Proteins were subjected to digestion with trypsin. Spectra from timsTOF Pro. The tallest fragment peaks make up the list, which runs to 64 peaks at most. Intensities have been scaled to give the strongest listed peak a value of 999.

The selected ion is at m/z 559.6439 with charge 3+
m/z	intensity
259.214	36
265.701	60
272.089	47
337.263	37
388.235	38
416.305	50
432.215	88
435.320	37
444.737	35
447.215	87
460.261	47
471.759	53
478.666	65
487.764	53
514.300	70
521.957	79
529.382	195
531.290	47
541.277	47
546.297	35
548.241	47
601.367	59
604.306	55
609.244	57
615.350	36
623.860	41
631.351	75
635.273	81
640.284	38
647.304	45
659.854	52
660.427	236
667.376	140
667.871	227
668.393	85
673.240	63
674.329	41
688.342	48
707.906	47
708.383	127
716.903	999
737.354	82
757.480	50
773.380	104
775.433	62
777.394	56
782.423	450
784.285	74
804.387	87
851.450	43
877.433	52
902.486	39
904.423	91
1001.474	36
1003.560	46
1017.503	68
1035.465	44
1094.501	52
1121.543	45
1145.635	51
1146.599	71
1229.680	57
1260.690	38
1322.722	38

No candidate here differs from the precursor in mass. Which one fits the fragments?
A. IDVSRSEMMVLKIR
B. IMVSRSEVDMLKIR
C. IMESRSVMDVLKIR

B fits best. Looking at matched b and y ions, we get 3 for A, 11 for B and 4 for C.

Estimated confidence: 99%
Explained peaks: y6 2+ (388.24); y3 (416.31); y13 3+ (521.96); y4 (529.38); y10-NH3 2+ (615.35); y10 2+ (623.86); y5 (660.43); y11 2+ (667.38); y12-H2O 2+ (707.91); y12-NH3 2+ (708.38); y12 2+ (716.90); y13 2+ (782.42); b8 (902.49); y8 (1003.56); b9 (1017.50); y10-NH3 (1229.68)